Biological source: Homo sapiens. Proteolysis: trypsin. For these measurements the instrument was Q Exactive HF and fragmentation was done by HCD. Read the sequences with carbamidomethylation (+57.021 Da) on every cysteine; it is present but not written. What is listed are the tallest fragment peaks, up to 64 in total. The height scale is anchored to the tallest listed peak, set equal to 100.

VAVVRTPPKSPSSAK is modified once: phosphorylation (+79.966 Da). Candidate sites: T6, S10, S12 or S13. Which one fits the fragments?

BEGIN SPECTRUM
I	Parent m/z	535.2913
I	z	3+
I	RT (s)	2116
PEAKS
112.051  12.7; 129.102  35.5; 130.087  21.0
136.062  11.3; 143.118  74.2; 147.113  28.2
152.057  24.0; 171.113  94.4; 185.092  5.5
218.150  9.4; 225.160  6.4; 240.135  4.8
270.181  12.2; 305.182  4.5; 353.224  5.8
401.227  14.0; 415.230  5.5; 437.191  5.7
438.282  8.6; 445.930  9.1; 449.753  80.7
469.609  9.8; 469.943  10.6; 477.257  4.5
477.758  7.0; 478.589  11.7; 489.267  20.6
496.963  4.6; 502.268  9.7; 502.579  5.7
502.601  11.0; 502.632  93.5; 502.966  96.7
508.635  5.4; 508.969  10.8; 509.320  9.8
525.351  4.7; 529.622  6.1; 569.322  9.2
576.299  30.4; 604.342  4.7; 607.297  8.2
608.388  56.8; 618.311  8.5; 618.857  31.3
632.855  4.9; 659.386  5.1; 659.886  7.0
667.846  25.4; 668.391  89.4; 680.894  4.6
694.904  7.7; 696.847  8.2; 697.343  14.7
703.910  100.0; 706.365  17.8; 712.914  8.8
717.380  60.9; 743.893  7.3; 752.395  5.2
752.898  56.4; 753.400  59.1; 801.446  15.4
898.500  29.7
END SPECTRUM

Site: T6. Peptide: VAVVRT[Phospho]PPKSPSSAK. The observation of y9(2+) at 449.753, y6 at 576.299 and y9 at 898.500 is consistent with T6 and inconsistent with S10. On the basis of y9(2+) at 449.753, y6 at 576.299 and y9 at 898.500, the site that fits is T6, not S12. y9(2+) at 449.753, y6 at 576.299 and y9 at 898.500: consistent with T6, not with S13.

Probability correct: 0.99
Labelled peaks:
mz,ion
147.11,y1
218.15,y2
305.18,y3
489.27,y5
576.30,y6
801.45,y8
401.23,y8(2+)
898.50,y9
449.75,y9(2+)
618.31,y11(2+)
667.85,y12(2+)
717.38,y13(2+)
478.59,y13(3+)
752.90,y14(2+)
502.27,y14(3+)
171.11,b2
270.18,b3
525.35,b5
706.37,b6
129.10,y1-18
130.09,y1-17
569.32,y11-98(2+)
618.86,y12-98(2+)
668.39,y13-98(2+)
703.91,y14-98(2+)
743.89,y14-18(2+)
608.39,b6-98
353.22,b7-98(2+)
143.12,a2
502.63,prec-98(3+)
185.09,int SP
437.19,int VRT[Phospho]
502.60,y14(3+) iso1
502.97,prec-98(3+) iso1
753.40,y14(2+) iso1